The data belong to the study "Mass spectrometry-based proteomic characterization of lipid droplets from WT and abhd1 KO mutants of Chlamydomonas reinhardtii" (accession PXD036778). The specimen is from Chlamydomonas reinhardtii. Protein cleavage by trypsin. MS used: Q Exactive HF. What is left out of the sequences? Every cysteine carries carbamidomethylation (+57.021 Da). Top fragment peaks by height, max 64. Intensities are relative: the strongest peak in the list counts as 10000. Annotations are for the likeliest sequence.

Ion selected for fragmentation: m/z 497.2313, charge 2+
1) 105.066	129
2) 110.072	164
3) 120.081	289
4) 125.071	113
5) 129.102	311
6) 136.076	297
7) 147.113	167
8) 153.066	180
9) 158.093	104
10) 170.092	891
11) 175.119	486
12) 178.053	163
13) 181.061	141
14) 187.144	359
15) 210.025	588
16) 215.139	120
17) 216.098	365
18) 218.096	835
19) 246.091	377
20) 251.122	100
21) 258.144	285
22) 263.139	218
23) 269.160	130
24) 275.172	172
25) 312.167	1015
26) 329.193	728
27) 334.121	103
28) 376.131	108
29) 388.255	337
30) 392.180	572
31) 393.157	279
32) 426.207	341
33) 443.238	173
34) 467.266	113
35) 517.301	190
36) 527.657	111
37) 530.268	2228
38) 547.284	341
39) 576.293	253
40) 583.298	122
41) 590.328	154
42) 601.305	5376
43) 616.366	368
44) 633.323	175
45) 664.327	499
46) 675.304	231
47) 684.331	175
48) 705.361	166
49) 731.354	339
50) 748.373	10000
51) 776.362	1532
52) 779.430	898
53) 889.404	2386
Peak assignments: y_1 +R at 175.119, y_3 +PG at 329.193, y_4 +N at 443.238, y_5 +S at 530.268, y_6 +A at 601.305, y_7 +F at 748.373, b_2 +NM at 246.091, b_3 +F at 393.157, y_1-NH3 at 158.093, y_3-NH3 at 312.167, y_4-NH3 at 426.207, y_6-H2O at 583.298, y_7-NH3 at 731.354, b_3-NH3 at 376.131, a_2 at 218.096, immonium F at 120.081
Suggested sequence: NMFASNPGR, almost certain
Modified residues: none
Formula: C41H64N14O13S
Matched intensity: 63%
Bonds covered: 6 of 8
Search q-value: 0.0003
Protein's organism: Chlamydomonas reinhardtii
Observed mass: 992.448 Da
Order not shown by the fragments: N1-M2, P7-G8